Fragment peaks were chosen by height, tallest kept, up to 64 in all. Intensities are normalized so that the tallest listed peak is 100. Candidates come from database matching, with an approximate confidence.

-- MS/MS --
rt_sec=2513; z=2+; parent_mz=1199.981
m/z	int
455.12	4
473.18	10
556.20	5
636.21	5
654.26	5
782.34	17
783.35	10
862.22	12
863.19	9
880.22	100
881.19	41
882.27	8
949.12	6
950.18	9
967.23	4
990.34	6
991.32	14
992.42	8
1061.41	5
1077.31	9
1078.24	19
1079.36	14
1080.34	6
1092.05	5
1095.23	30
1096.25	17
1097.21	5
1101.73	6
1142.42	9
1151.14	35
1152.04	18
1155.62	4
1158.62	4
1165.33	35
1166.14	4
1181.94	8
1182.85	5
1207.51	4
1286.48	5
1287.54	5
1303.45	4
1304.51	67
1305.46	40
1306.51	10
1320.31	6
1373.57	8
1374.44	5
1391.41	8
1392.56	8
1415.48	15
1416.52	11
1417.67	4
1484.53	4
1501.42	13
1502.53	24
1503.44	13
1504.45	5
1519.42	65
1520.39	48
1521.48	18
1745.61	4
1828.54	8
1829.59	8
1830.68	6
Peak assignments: {"455.12": "y(4)-H2O", "473.18": "y(4)", "556.20": "y(5)-H3PO4", "636.21": "y(5)-H2O", "654.26": "y(5)", "782.34": "y(7)-H3PO4", "862.22": "y(7)-H2O", "880.22": "y(7)", "881.19": "y(7) M+1", "949.12": "b(8)-H2O", "950.18": "b(8)-NH3", "967.23": "b(8)", "990.34": "y(8)-H2O", "991.32": "y(8)-NH3", "992.42": "y(8)-NH3 M+1", "1061.41": "y(9)-H2O", "1077.31": "b(9)-H2O", "1078.24": "b(9)-NH3", "1079.36": "y(9)", "1080.34": "y(9) M+1", "1092.05": "y(18)++", "1095.23": "b(9)", "1096.25": "b(9) M+1", "1151.14": "precursor-H3PO4++", "1207.51": "y(10)", "1286.48": "y(11)-H2O", "1303.45": "b(11)-NH3", "1304.51": "y(11)", "1305.46": "y(11) M+1", "1320.31": "b(11)", "1391.41": "b(12)", "1392.56": "b(12) M+1", "1415.48": "y(12)-NH3", "1416.52": "y(12)-NH3 M+1", "1501.42": "b(13)-H2O", "1502.53": "b(13)-NH3", "1503.44": "b(13)-NH3 M+1", "1519.42": "b(13)", "1520.39": "b(13) M+1", "1828.54": "b(16)-H3PO4", "1829.59": "b(16)-H3PO4 M+1"}
Rank 1: SEMC[+57.0215]ENSEQPQAQPET[+79.9663]PTQK
Assignment confidence: high
Alternative assignments: SEMC[+57.0215]ENSEQPQAQPETPT[+79.9663]QK [very low]
The doubt is over which residue is modified.
Chemical formula: C92H148N27O42PS2; Monoisotopic mass: 2397.9454 Da; Intensity explained: 79%; Bond coverage: 9 of 19; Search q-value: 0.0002; Precursor neutral mass: 2397.947 Da; Order not fixed by the main ion series: S1-E2, M3-E8, P14-E15, P17-K20

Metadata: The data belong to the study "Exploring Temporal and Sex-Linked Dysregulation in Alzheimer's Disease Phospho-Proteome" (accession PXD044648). The material is from Mus musculus. Recorded for this sample: material: hippocampus; time: 9 months of age; extract: TiO2-enriched phosphopeptides. Protease used: trypsin. Acquisition details: instrument LTQ Orbitrap Elite, fragmentation CID. Fragment m/z values are accurate only to about 0.5.